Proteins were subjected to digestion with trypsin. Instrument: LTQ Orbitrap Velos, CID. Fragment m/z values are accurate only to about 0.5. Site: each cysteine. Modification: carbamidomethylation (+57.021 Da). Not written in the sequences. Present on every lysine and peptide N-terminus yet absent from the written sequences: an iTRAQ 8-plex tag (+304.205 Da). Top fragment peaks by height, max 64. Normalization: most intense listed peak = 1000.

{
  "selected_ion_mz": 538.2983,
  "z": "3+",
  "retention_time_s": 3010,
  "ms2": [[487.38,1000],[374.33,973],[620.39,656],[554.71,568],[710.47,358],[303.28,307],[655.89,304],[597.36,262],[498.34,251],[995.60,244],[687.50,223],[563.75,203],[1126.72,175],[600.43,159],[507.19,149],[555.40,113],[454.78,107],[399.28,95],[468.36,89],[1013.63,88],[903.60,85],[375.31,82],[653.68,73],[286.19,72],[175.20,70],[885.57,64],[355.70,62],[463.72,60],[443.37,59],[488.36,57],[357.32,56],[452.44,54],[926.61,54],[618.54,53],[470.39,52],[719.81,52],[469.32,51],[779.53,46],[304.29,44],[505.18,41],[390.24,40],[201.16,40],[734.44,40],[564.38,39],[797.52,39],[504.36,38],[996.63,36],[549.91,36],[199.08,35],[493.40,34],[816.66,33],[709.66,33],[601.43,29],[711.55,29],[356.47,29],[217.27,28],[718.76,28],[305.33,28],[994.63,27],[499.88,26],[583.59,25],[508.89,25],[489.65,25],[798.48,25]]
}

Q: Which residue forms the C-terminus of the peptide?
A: Arginine, symbol R.

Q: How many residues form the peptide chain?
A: Length: 11 residues.

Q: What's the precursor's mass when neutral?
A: Using (m/z − 1.00728) × 3, the mass is 1611.873 Da.

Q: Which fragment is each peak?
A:
  175.20 y1 +R
  303.28 y2 +Q
  374.33 y3 +A
  487.38 y4 +L
  600.43 y5 +L
  687.50 y6 +S
  816.66 y7 +E
  903.60 y8 +S
  452.44 y8^2
  508.89 y9^2 +I
  468.36 b1 +Y
  597.36 b2 +E
  710.47 b3 +I
  797.52 b4 +S
  399.28 b4^2
  926.61 b5 +E
  1013.63 b6 +S
  507.19 b6^2
  1126.72 b7 +L
  563.75 b7^2
  620.39 b8^2 +L
  655.89 b9^2 +A
  286.19 y2-NH3
  470.39 y4-NH3
  885.57 y8-H2O
  443.37 y8-H2O^2
  779.53 b4-H2O
  454.78 b5-H2O^2
  995.60 b6-H2O
  498.34 b6-H2O^2
  554.71 b7-H2O^2
  375.31 y3 M+1
  488.36 y4 M+1
  601.43 y5 M+1
  711.55 b3 M+1
  996.63 b6-H2O M+1

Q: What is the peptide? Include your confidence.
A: YEISESLLAQR (99%)

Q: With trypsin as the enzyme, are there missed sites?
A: No.

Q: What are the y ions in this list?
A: y1, y2, y3, y4, y5, y6, y7, y8 and y9.

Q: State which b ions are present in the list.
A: b1, b2, b3, b4, b5, b6, b7, b8 and b9.